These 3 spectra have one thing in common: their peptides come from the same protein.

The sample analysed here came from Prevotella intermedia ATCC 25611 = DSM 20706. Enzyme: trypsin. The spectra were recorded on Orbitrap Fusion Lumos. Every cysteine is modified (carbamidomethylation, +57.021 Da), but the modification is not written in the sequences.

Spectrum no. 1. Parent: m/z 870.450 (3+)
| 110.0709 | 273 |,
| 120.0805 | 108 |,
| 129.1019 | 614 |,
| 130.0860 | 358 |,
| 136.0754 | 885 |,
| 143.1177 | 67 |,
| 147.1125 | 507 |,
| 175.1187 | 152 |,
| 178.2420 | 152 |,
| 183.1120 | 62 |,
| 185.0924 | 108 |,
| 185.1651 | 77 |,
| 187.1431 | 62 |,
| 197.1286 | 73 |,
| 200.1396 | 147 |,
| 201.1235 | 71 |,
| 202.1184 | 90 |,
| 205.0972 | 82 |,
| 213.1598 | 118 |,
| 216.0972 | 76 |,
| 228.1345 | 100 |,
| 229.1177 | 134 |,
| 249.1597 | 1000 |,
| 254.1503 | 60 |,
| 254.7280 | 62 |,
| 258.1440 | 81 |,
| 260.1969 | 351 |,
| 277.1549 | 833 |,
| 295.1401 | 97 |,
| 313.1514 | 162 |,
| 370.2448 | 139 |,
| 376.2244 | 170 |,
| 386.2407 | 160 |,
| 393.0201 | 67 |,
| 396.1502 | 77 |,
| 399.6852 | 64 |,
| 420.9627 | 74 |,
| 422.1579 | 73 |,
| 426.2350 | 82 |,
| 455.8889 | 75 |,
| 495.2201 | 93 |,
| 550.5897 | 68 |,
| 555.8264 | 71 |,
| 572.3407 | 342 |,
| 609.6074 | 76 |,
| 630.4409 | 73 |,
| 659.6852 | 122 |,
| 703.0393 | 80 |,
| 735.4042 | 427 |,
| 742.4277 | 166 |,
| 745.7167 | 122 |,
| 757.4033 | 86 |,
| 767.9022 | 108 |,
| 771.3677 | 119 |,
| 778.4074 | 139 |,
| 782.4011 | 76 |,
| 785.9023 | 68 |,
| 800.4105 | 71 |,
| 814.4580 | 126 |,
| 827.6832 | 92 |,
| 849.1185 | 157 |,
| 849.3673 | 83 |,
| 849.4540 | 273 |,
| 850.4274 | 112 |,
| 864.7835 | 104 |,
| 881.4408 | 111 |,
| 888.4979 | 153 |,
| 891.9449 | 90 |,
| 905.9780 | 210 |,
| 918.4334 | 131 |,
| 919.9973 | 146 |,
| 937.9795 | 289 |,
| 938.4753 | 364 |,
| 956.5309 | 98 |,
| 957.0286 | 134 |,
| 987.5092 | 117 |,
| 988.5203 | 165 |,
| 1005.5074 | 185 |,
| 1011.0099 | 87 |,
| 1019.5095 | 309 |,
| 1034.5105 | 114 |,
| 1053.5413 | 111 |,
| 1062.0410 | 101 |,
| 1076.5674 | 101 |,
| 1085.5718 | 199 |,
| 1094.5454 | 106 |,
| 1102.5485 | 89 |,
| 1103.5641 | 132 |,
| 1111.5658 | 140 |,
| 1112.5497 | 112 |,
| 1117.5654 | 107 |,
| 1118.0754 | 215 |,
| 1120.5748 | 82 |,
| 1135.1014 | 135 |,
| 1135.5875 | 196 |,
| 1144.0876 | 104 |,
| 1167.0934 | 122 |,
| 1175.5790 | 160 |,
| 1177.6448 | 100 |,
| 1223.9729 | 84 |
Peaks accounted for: [(147.1125, "y1"), (260.1969, "y2"), (572.3407, "y5"), (735.4042, "y6"), (850.4274, "y7"), (919.9973, "y15++"), (988.5203, "y16++"), (1117.5654, "y18++"), (1167.0934, "y19++"), (778.4074, "y19+++"), (277.1549, "b2"), (376.2244, "b3"), (771.3677, "b6"), (918.4334, "b7"), (937.9795, "b15++"), (1019.5095, "b16++"), (1111.5658, "b18++"), (1175.5790, "b19++"), (129.1019, "y1-H2O"), (130.0860, "y1-NH3"), (370.2448, "y3-H2O"), (1034.5105, "y9-CH4SO"), (956.5309, "y16-CH4SO++"), (1085.5718, "y18-CH4SO++"), (1135.1014, "y19-CH4SO++"), (1011.0099, "b16-NH3++"), (1102.5485, "b18-H2O++"), (249.1597, "a2"), (849.1185, "precursor-CH4SO+++"), (864.7835, "precursor-NH3+++"), (185.0924, "internal PS"), (185.1651, "internal LV-CO"), (197.1286, "internal PV"), (201.1235, "internal VE-CO"), (213.1598, "internal LV"), (216.0972, "internal SQ"), (229.1177, "internal VE"), (295.1401, "internal PSQ-H2O"), (313.1514, "internal PSQ"), (396.1502, "internal EEH"), (426.2350, "internal PSQI"), (495.2201, "internal VEEH"), (110.0709, "imm(H)"), (120.0805, "imm(F)"), (136.0754, "imm(Y)"), (849.4540, "precursor-CH4SO+++ isotope"), (938.4753, "b15++ isotope"), (957.0286, "y16-CH4SO++ isotope"), (1118.0754, "y18++ isotope")]
Proposed peptides:
#1 YLVEEHFKRPVIM[Oxidation]TDYPSQIK: 99%

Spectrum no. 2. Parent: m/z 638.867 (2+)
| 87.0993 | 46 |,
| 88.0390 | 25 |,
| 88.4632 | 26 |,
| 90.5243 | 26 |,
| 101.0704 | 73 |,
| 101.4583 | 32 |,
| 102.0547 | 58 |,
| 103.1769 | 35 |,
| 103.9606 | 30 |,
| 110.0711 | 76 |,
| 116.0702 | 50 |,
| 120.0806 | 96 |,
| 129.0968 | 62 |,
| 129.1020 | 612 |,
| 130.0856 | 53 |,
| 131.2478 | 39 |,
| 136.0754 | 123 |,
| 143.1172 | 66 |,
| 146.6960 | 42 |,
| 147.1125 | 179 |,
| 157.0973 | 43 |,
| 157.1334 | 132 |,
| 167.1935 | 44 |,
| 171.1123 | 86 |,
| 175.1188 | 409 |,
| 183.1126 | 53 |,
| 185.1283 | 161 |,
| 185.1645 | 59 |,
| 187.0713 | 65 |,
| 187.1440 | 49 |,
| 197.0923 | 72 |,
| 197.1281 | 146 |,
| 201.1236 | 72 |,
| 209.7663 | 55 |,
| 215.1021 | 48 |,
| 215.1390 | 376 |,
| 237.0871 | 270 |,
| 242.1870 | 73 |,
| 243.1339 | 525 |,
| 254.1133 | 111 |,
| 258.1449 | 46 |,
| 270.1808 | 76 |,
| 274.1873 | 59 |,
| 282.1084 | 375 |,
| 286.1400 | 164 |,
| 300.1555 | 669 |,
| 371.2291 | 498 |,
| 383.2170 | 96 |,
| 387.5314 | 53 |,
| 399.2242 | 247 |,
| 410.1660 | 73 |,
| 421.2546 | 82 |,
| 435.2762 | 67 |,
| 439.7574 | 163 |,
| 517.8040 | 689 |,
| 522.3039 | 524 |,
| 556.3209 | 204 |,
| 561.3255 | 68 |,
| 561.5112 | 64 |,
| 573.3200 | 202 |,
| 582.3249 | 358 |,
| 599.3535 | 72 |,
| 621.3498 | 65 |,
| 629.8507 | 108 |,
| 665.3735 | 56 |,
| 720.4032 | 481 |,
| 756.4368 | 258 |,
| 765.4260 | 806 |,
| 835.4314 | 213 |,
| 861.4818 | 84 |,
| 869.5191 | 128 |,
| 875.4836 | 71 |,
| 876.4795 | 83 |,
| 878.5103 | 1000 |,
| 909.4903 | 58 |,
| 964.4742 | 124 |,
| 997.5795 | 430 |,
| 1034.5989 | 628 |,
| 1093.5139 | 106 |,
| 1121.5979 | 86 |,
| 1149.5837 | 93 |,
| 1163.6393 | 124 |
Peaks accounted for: [(175.1188, "y1"), (274.1873, "y2"), (421.2546, "y3"), (522.3039, "y4"), (765.4260, "y6"), (383.2170, "y6++"), (878.5103, "y7"), (439.7574, "y7++"), (1034.5989, "y9"), (517.8040, "y9++"), (1163.6393, "y10"), (582.3249, "y10++"), (243.1339, "b2"), (300.1555, "b3"), (399.2242, "b4"), (861.4818, "y7-NH3"), (573.3200, "y10-H2O++"), (215.1390, "a2"), (371.2291, "a4"), (129.1020, "internal GV-CO"), (157.0973, "internal GV"), (187.0713, "internal EG"), (242.1870, "internal LK"), (270.1808, "internal GVL"), (286.1400, "internal EGV"), (88.0390, "imm(D)"), (102.0547, "imm(E)"), (120.0806, "imm(F)")]
Proposed peptides:
#1 LEGVLKDTFVR: 99%
Probable second peptide in the scan: LAEEDPTFTVR (2+), giving b2 185.1283, y6 720.4032, y7 835.4314, y8 964.4742, y9 1093.5139

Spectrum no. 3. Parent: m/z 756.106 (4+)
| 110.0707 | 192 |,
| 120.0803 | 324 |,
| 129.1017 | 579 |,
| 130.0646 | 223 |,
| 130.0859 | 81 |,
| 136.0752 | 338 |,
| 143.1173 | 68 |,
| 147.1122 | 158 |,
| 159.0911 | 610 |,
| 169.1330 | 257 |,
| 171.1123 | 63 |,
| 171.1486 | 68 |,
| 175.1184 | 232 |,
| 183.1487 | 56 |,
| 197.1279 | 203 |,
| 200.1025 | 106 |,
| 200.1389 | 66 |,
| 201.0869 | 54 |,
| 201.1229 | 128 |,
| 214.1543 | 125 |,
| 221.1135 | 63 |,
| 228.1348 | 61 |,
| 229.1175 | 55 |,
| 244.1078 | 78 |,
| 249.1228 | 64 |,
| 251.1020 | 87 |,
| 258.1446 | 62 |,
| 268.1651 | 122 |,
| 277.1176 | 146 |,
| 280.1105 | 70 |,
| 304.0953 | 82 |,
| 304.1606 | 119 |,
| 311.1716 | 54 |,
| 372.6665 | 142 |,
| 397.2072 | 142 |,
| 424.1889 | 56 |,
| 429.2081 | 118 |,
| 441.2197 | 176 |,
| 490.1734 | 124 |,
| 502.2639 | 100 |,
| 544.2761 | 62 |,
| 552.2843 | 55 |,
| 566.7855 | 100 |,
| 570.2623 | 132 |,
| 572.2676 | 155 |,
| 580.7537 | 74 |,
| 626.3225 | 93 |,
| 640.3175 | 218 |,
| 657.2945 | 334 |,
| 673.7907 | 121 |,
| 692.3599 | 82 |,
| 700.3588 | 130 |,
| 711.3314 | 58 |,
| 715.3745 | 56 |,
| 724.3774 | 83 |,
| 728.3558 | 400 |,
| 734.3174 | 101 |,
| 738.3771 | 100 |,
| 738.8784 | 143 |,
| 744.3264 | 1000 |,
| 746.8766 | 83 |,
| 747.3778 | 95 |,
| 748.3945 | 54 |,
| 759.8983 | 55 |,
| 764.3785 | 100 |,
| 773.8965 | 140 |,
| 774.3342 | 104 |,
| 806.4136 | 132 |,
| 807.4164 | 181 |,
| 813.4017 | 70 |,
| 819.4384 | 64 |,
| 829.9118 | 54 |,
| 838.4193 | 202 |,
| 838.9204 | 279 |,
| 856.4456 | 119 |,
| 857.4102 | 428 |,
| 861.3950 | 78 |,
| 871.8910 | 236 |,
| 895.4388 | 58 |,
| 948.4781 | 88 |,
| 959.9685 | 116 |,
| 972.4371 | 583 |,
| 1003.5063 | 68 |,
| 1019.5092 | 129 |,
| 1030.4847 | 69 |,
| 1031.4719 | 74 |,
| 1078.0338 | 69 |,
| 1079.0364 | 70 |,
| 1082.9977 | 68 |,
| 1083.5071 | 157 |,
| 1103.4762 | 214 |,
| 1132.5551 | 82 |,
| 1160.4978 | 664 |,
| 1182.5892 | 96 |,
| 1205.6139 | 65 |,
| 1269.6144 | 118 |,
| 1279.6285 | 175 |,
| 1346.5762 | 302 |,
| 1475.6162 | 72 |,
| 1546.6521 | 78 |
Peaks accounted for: [(175.1184, "y1"), (304.1606, "y2"), (441.2197, "y3"), (221.1135, "y3++"), (570.2623, "y4"), (657.2945, "y5"), (744.3264, "y6"), (372.6665, "y6++"), (857.4102, "y7"), (429.2081, "y7++"), (972.4371, "y8"), (1103.4762, "y9"), (1160.4978, "y10"), (580.7537, "y10++"), (1346.5762, "y11"), (673.7907, "y11++"), (1475.6162, "y12"), (1546.6521, "y13"), (871.8910, "y15++"), (200.1389, "b2"), (572.2676, "b5"), (728.3558, "b7"), (856.4456, "b8"), (502.2639, "b9++"), (1132.5551, "b10"), (566.7855, "b10++"), (1279.6285, "b11"), (640.3175, "b11++"), (738.3771, "b13++"), (773.8965, "b14++"), (838.4193, "b15++"), (959.9685, "b17++"), (1082.9977, "b19++"), (424.1889, "y3-NH3"), (277.1176, "y4-NH3++"), (311.1716, "b3-NH3"), (711.3314, "b7-NH3"), (829.9118, "b15-NH3++"), (700.3588, "a7"), (143.1173, "internal VA-CO"), (169.1330, "internal PV-CO"), (171.1123, "internal VA"), (197.1279, "internal PV"), (200.1025, "internal AQ"), (201.0869, "internal AE"), (201.1229, "internal LS"), (229.1175, "internal DL"), (244.1078, "internal WG"), (268.1651, "internal PVA"), (304.0953, "internal GMD"), (397.2072, "internal PVAE"), (490.1734, "internal WGMD"), (552.2843, "internal KFEF"), (110.0707, "imm(H)"), (120.0803, "imm(F)"), (159.0911, "imm(W)"), (738.8784, "b13++ isotope"), (838.9204, "b15++ isotope"), (1083.5071, "b19++ isotope")]
Proposed peptides:
#1 KAQEDGVKFEFPVAEWGMDLSSEHER: 99%

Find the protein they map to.
Asparagine--tRNA ligase (asnS, A0A2M8TUD0).

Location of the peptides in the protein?
LEGVLKDTFVR (377-387), KAQEDGVKFEFPVAEWGMDLSSEHER (399-424), YLVEEHFKRPVIMTDYPSQIK (425-445).

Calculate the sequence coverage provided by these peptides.
58 of 547 amino acid residues (11%).